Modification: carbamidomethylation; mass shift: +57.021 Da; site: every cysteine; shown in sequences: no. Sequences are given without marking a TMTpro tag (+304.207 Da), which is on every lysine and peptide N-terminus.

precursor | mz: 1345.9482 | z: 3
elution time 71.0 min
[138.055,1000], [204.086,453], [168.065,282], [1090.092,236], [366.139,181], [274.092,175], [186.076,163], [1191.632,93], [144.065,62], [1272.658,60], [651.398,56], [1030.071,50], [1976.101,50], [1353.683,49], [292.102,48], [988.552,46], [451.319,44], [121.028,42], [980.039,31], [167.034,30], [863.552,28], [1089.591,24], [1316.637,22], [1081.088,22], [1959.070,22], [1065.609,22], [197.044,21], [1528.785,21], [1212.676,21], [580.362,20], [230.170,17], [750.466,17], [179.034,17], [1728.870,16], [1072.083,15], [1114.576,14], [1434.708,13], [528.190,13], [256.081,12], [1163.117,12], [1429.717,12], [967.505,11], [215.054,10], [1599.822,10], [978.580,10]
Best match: N[Glycan:HexNAc4Hex5Fuc1NeuAc1]MTLFSDLVAEK
Reliability: 0.90
Monoisotopic mass: 4034.8295 Da | Cleavages seen: 8 of 11 | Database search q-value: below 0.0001 | Neutral mass: 4034.823 Da | Residues whose order the peaks leave open: N1-L4
Annotation:
138.055 HexNAc fragment oxonium
144.065 HexNAc fragment oxonium
168.065 HexNAc-2H2O oxonium
186.076 HexNAc-H2O oxonium
204.086 HexNAc oxonium
274.092 NeuAc-H2O oxonium
292.102 NeuAc oxonium
366.139 HexHexNAc oxonium
451.319 y1
528.190 Hex2HexNAc oxonium
580.362 y2
651.398 y3
750.466 y4
863.552 y5
978.580 y6
988.552 Y0 2+
1065.609 y7
1090.092 Y1 2+
1163.117 Y1+Fuc 2+
1191.632 Y2 2+
1212.676 y8
1272.658 Y3 2+
1353.683 Y4 2+
1434.708 Y5 2+
1976.101 Y0

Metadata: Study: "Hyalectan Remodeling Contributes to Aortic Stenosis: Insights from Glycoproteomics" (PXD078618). The sample under study is from Homo sapiens. Sample details: material: aortic valve leaflet; extract: guanidine HCl extract, glycopeptide enriched (HILIC-Z); multiplexed groups: control valve, noncalcified and calcified regions of diseased valve, pooled reference. Cleavage enzyme: trypsin. Instrument = Orbitrap Ascend; fragmentation = HCD.